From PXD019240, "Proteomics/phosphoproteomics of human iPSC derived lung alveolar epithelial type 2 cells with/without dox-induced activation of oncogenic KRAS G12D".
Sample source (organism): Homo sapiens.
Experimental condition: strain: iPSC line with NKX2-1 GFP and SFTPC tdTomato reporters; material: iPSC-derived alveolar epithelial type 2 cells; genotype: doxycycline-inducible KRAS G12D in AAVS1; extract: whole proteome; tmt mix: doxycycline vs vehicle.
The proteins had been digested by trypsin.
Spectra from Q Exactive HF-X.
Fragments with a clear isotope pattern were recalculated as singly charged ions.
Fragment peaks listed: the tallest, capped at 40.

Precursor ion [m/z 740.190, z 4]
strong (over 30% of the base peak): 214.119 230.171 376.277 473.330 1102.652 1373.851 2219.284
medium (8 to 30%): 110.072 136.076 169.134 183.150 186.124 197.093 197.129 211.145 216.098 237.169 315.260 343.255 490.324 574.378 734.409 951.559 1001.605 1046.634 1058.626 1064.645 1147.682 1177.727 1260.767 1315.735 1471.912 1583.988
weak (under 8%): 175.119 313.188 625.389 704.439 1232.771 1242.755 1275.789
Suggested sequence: VNVPVIGGHAGK[TMT6plex]TIIPLISQC[Carbamidomethyl]TPK[TMT6plex]
Probability correct: 90%
PTMs: a TMT 6/10/11-plex tag on K12, carbamidomethylation on C21 and a TMT 6/10/11-plex tag on K24; Molecular formula: C128[13C]8H231N33[15N]2O35S; Monoisotopic mass: 2956.7302 Da; Matched intensity: 57%; Backbone bonds with an ion: 6 of 23; From protein: Malate dehydrogenase, mitochondrial (MDH2, P40926); Protein's organism: Homo sapiens; Observed mass: 2956.731 Da
Peak labels: 110.072: Imm-H, 169.134: VP-28 internal, 183.150: IP-28 internal, 186.124: a2, 197.093: b2-17, 197.129: VP internal, 211.145: IP internal, 214.119: b2, 216.098: SQ internal, 230.171: tag ion, 237.169: y2(2+), 313.188: b3, 376.277: y1, 473.330: y2, 574.378: y3, 734.409: y4, 1102.652: y16-18(2+)